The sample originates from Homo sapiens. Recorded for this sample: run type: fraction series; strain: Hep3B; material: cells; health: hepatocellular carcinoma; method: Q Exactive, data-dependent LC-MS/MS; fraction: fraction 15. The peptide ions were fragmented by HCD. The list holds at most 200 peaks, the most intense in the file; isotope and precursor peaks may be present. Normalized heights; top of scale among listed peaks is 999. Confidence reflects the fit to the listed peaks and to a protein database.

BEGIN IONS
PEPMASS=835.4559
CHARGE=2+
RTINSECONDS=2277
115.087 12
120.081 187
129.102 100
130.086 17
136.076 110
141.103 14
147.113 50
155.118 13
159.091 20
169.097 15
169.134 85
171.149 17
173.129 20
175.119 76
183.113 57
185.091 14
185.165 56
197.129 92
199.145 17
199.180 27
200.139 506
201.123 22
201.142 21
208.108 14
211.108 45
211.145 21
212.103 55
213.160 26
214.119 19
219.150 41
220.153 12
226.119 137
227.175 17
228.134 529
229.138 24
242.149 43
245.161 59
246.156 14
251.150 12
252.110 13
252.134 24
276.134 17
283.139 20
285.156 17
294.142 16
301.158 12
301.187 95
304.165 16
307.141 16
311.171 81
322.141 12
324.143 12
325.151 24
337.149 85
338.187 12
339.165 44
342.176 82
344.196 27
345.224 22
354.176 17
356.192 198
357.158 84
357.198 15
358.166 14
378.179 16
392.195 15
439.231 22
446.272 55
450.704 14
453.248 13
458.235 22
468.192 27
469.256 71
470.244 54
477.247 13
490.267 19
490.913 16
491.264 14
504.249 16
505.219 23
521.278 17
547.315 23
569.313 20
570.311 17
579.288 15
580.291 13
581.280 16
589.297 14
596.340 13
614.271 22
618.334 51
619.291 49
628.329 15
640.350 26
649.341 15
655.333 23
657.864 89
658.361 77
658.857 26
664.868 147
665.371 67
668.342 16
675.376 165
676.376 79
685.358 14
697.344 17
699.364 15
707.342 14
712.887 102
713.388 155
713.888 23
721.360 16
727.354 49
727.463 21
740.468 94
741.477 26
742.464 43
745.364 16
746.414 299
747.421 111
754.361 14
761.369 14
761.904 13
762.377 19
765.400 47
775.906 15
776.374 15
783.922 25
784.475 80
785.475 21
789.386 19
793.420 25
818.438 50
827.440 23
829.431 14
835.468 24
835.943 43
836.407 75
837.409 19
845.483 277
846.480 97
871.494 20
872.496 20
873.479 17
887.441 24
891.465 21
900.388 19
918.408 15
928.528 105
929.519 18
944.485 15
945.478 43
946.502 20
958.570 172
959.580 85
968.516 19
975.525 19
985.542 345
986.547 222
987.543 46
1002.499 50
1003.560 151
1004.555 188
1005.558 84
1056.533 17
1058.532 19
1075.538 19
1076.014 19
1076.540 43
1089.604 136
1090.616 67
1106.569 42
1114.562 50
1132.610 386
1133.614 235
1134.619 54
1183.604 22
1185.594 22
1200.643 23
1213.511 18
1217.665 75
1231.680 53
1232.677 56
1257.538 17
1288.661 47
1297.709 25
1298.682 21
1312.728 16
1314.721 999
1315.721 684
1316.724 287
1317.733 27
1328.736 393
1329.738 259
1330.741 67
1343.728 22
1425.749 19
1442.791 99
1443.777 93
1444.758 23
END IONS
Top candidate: NIQPQMLVAGATSIAR
Estimated confidence: 99%
PTMs: none | Monoisotopic mass: 1668.8981 Da | Protein match: Vinculin (VCL, P18206) | Residues: 743-758 | Species: Homo sapiens | Measured neutral mass: 1668.897 Da | Residues whose order the peaks leave open: N1-I2, G10-A11, S13-I14
Assigned peaks: [(175.119, "y1"), (246.156, "y2"), (446.272, "y4"), (547.315, "y5"), (675.376, "y7"), (746.414, "y8"), (845.483, "y9"), (958.570, "y10"), (1089.604, "y11"), (1217.665, "y12"), (1314.721, "y13"), (657.864, "y13(2+)"), (228.134, "b2"), (356.192, "b3"), (453.248, "b4"), (1200.643, "y12-17"), (1425.749, "y14-17"), (712.887, "y14-18(2+)"), (211.108, "b2-17"), (339.165, "b3-17"), (1106.569, "b11-17"), (200.139, "a2"), (173.129, "int. SI-28"), (183.113, "int. SI-18"), (185.165, "int. LV-28"), (201.123, "int. SI"), (213.160, "int. LV"), (226.119, "int. QP"), (242.149, "int. IQ"), (354.176, "int. QPQ"), (357.158, "int. PQM"), (470.244, "int. PQML"), (569.313, "int. PQMLV"), (640.350, "int. PQMLVA"), (201.142, "a2 M+1"), (229.138, "b2 M+1"), (357.198, "b3 M+1"), (658.361, "y13(2+) M+1"), (658.857, "y13(2+) M+2"), (676.376, "y7 M+1"), (713.388, "y14-18(2+) M+1"), (713.888, "y14-18(2+) M+2"), (747.421, "y8 M+1"), (846.480, "y9 M+1"), (959.580, "y10 M+1"), (1090.616, "y11 M+1"), (1315.721, "y13 M+1"), (1316.724, "y13 M+2"), (1317.733, "y13 M+3")]